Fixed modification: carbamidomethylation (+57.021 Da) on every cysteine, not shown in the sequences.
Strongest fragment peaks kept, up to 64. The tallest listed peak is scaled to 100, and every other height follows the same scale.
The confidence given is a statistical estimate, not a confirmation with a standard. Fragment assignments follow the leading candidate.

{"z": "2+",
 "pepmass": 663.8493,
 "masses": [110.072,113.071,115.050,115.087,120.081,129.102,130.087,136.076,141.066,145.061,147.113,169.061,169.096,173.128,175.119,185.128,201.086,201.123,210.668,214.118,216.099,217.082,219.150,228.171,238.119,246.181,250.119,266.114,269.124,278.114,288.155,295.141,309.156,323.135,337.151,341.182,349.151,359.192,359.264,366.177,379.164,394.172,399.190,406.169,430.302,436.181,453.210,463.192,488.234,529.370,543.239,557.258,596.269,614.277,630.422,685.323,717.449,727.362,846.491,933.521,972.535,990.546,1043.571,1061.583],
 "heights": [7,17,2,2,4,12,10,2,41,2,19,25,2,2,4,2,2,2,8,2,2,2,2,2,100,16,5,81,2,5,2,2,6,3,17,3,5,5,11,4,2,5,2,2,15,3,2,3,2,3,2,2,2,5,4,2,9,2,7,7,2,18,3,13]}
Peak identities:
y1-H2O 129.102
y1-NH3 130.087
a2 141.066
internal GS 145.061
y1 147.113
b2 169.061
internal AP 169.096
internal TV-CO 173.128
internal AI 185.128
internal TV 201.123
internal AGS 216.099
internal SE 217.082
y2-H2O 228.171
a3 238.119
y2 246.181
b3 266.114
internal STV 288.155
a4 309.156
b4 337.151
internal STVA 359.192
y3 359.264
a5 366.177
b5 394.172
y4 430.302
b6-H2O 463.192
y5 529.370
y6 630.422
y7 717.449
y8 846.491
y9 933.521
y10-H2O 972.535
y10 990.546
y11-H2O 1043.571
y11 1061.583
Putative IDs:
1. N[Ammonia-loss]APAGSESTVAIVK 70%

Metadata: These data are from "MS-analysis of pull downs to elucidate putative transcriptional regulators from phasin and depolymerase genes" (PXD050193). Derived from Cupriavidus necator H16. Experimental condition: strain: Re2058/pCB113 (derived from H16); material: promoter pull-down eluate from crude protein extract; medium: mineral salts medium with canola oil and urea; treatment: promoter DNA pull-down. The digesting enzyme was trypsin. These spectra were measured on Q Exactive HF. Peaks come from MaxQuant's processed lists, in which most multiply charged fragments are given as 1+.